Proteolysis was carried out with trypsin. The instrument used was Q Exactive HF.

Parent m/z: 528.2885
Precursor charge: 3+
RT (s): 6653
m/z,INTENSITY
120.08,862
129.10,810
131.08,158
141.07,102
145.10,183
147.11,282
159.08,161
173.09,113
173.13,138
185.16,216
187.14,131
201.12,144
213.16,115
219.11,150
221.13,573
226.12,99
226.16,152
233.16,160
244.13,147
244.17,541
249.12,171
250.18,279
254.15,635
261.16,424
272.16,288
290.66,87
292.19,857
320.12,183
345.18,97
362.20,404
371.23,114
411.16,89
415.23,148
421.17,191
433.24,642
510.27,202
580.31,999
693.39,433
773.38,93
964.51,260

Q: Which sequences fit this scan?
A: GTLVTFGDVLFATNK, firm, 99%

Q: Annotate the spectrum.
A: 120.08: imm. F, 129.10: y1-H2O, 131.08: y2++, 141.07: b2-H2O, 147.11: y1, 159.08: b2, 173.09: y3-NH3++, 173.13: int. VT-CO, 185.16: int. LV-CO, 201.12: int. VT, 213.16: int. LV, 219.11: int. FA, 221.13: int. TF-CO, 244.13: y2-NH3, 244.17: a3, 249.12: int. TF, 254.15: b3-H2O, 261.16: y2, 272.16: b3, 290.66: y5++, 320.12: int. FGD, 345.18: y3-NH3, 362.20: y3, 371.23: b4, 415.23: y4-H2O, 421.17: int. TFGD, 433.24: y4, 580.31: y5, 693.39: y6, 773.38: b8-H2O, 964.51: y9

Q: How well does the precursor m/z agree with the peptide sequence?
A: Theoretical m/z 528.2874; mass error +2.2 ppm.

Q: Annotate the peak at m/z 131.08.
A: m/z 131.08: y2++, the last 2 residues (NK), charge 2+.